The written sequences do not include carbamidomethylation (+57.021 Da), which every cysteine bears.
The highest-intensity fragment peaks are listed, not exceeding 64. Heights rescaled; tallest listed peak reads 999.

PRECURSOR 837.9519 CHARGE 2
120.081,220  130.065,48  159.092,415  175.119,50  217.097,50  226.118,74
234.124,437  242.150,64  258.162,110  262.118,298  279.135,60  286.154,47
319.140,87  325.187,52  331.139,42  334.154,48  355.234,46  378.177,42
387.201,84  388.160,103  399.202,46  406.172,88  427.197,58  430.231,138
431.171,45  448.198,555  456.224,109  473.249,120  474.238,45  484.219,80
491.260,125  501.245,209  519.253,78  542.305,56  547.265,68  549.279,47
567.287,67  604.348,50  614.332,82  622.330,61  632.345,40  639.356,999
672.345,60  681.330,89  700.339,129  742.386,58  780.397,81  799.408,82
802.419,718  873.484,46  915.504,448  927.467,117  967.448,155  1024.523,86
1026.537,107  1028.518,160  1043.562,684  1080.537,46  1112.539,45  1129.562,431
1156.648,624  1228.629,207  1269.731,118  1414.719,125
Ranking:
#1 GGFGSIIQLYPGGGPVR - high
Mods: none | Calculated mass: 1673.8889 Da | Mass error: +0.2 ppm | From protein: tRNA (adenine(58)-N(1))-methyltransferase non-catalytic subunit TRM6 (TRMT6, Q9UJA5) | Residues: 222-238 | Precursor neutral mass: 1673.889 Da | Order taken from the database: G1-F3, G12-V16
Fragment matches:
120.081,220[imm. F]  130.065,48[?]  159.092,415[?]  175.119,50[y1]  217.097,50[?]  226.118,74[?]
234.124,437[a3]  242.150,64[int(IQ)]  258.162,110[?]  262.118,298[b3]  279.135,60[?]  286.154,47[?]
319.140,87[b4]  325.187,52[?]  331.139,42[?]  334.154,48[?]  355.234,46[int(IIQ)]  378.177,42[a5]
387.201,84[?]  388.160,103[b5-H2O]  399.202,46[?]  406.172,88[b5]  427.197,58[?]  430.231,138[?]
431.171,45[?]  448.198,555[?]  456.224,109[?]  473.249,120[?]  474.238,45[?]  484.219,80[?]
491.260,125[a6]  501.245,209[b6-H2O]  519.253,78[b6]  542.305,56[y6]  547.265,68[?]  549.279,47[?]
567.287,67[?]  604.348,50[a7]  614.332,82[b7-H2O]  622.330,61[y7-NH3]  632.345,40[b7]  639.356,999[y7]
672.345,60[?]  681.330,89[?]  700.339,129[?]  742.386,58[b8-H2O]  780.397,81[?]  799.408,82[?]
802.419,718[y8]  873.484,46[b9]  915.504,448[y9]  927.467,117[?]  967.448,155[?]  1024.523,86[?]
1026.537,107[y10-NH3]  1028.518,160[?]  1043.562,684[y10]  1080.537,46[?]  1112.539,45[?]  1129.562,431[?]
1156.648,624[y11]  1228.629,207[?]  1269.731,118[y12]  1414.719,125[?]

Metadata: The analysed material came from Homo sapiens. Recorded for this sample: run type: fraction series; strain: Hep3B; material: cells; health: hepatocellular carcinoma; method: Q Exactive, data-dependent LC-MS/MS; fraction: fraction 18. Peptide fragmentation: HCD.